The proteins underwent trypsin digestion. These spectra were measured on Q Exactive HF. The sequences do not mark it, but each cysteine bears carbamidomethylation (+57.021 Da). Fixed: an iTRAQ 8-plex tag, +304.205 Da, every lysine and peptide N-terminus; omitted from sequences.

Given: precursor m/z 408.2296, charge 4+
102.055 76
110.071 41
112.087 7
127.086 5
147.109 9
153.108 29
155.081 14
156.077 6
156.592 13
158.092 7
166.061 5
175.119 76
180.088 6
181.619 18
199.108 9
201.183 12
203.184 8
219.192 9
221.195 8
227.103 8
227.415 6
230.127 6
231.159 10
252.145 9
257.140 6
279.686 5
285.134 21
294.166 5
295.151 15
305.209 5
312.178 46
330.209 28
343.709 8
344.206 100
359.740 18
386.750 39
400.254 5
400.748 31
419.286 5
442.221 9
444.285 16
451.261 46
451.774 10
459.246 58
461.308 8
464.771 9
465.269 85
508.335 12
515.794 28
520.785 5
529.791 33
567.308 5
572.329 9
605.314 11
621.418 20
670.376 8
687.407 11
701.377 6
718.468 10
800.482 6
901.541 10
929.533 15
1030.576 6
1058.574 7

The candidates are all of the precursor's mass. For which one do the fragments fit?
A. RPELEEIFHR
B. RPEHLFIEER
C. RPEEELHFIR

A, namely RPELEEIFHR.

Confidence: almost certain
Peak assignments:
102.055  imm E
110.071  imm H
112.087  imm R-NH3
156.592  y2 2+
158.092  y1-NH3
175.119  y1
199.108  int. PE-CO
227.103  int. PE
230.127  y3 2+
231.159  b1 2+
257.140  int. FH-CO
279.686  b2 2+
285.134  int. FH
294.166  y2-H2O
295.151  y2-NH3
312.178  y2
344.206  b3 2+
400.748  b4 2+
442.221  y3-NH3
459.246  y3
461.308  b1
465.269  b5 2+
520.785  b6-H2O 2+
529.791  b6 2+
572.329  y4
670.376  b3-NH3
687.407  b3
701.377  y5
800.482  b4
901.541  a5
929.533  b5
1030.576  a6
1058.574  b6